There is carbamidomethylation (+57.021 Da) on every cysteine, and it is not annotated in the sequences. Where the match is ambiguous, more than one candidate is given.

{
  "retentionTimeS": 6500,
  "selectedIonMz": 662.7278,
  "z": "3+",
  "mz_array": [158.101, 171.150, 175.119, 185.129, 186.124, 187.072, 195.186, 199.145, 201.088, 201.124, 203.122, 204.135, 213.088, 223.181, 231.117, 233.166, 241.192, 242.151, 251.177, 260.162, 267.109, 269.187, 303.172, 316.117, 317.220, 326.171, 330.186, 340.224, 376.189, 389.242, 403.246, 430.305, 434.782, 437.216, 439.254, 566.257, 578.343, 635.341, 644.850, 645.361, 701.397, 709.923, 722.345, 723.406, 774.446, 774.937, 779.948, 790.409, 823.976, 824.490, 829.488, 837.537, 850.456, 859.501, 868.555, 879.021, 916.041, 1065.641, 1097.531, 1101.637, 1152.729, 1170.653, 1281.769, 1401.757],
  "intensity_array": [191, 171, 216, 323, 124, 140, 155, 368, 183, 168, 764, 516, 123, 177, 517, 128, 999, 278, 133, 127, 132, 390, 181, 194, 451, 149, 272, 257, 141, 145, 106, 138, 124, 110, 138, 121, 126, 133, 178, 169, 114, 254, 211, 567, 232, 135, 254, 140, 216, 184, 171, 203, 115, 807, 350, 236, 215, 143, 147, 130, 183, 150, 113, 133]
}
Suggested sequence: (ac)-LLAVEHEGVKPDILILGK
Estimated confidence: moderate
Close rivals: -
Observed mass: 1985.162 Da
Peak annotations: 204.135 y2 | 317.220 y3 | 430.305 y4 | 868.555 y8 | 434.782 y8 2+ | 1152.729 y11 | 1281.769 y12 | 709.923 y13 2+ | 774.446 y14 2+ | 823.976 y15 2+ | 859.501 y16 2+ | 916.041 y17 2+ | 269.187 b2 | 340.224 b3 | 186.124 y2-H2O | 251.177 b2-H2O | 241.192 a2 | 326.171 int(PDI) | 437.216 int(AVEH) | 439.254 int(PDIL)

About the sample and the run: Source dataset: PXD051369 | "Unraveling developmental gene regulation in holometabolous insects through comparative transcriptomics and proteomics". The biological material was derived from Bombyx mori. Recorded for this sample: material: whole animal; time: pupa, day 3 post-pupation; stage: pupa. Digestion: trypsin. Tandem mass spectra were obtained on Orbitrap Exploris 480 by means of HCD fragmentation.